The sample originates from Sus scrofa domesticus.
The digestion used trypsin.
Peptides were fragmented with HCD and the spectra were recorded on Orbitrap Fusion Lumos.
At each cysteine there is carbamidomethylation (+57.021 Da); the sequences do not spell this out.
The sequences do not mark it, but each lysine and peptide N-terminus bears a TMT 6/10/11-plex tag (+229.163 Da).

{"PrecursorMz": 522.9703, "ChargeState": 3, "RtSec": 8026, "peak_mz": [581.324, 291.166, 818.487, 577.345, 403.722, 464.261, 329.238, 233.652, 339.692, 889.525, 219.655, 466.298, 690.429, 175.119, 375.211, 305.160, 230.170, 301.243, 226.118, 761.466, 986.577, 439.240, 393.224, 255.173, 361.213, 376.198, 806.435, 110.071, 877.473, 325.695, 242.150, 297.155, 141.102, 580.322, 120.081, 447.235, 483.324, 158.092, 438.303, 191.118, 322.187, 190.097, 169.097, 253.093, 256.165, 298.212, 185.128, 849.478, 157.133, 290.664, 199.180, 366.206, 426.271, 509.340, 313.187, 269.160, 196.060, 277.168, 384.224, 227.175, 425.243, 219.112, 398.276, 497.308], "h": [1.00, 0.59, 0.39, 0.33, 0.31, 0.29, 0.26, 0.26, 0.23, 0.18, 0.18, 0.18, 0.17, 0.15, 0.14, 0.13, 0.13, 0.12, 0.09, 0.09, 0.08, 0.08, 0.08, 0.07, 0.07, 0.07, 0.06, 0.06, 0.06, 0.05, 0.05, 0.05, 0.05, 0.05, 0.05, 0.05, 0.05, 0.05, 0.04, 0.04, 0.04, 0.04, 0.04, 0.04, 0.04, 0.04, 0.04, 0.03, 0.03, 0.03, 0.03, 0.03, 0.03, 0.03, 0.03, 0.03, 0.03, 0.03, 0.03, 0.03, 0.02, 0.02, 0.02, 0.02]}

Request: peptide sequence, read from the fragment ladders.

At charge 3+, a precursor m/z of 522.9703 gives a neutral mass of 1565.889 Da.

y series, C-terminal residue first, counted from water plus a proton (19.018):
y1 175.119: +156.101 = R
y2 322.187: +147.068 = F
y3 393.224: +71.037 = A
y4 464.261: +71.037 = A
y5 577.345: +113.084 = L/I
y6 690.429: +113.084 = L/I
y7 761.466: +71.037 = A
y8 818.487: +57.021 = G
y9 889.525: +71.038 = A
y10 986.577: +97.052 = P
From: last y ion; to: whole peptide (MH+); difference: 580.32 = a stretch of undetermined residues

The b ladder begins at 1.007 (a proton) and is read from the N-terminus:
b1 329.238: +328.231 = V with the terminal +229.16
b2 466.298: +137.060 = H
b3 581.324: +115.026 = D
b ion 806.435: +225.111 = a gap, perhaps P + Q
b ion 877.473: +71.038 = A

Peptide match VHDPAGALLAAFR; calc. mass 1565.888 Da. These steps cannot tell L from I.

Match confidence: 99%
Peak assignments: imm H = 110.071, imm F = 120.081, internal PA-CO = 141.102, internal AL-CO = 157.133, y1-NH3 = 158.092, internal PA = 169.097, y1 = 175.119, internal AL = 185.128, internal AF-CO = 191.118, internal LL-CO = 199.180, internal AF = 219.112, internal PAG = 226.118, internal LL = 227.175, tag ion = 230.170, b2^2+ = 233.652, internal GAL = 242.150, internal HD = 253.093, internal LAA = 256.165, b3^2+ = 291.166, internal PAGA = 297.155, internal ALL = 298.212, a1 = 301.243, y2-NH3 = 305.160, internal AGAL = 313.187, y2 = 322.187, b1 = 329.238, b4^2+ = 339.692, b5-H2O^2+ = 366.206, b5^2+ = 375.211, y3-NH3 = 376.198, y3 = 393.224, b6^2+ = 403.722, a2 = 438.303, b7^2+ = 439.240, y4-NH3 = 447.235, y4 = 464.261, b2 = 466.298, y5 = 577.345, b3 = 581.324, y6 = 690.429, y7 = 761.466, b6 = 806.435, y8 = 818.487, a7 = 849.478, b7 = 877.473, y9 = 889.525, y10 = 986.577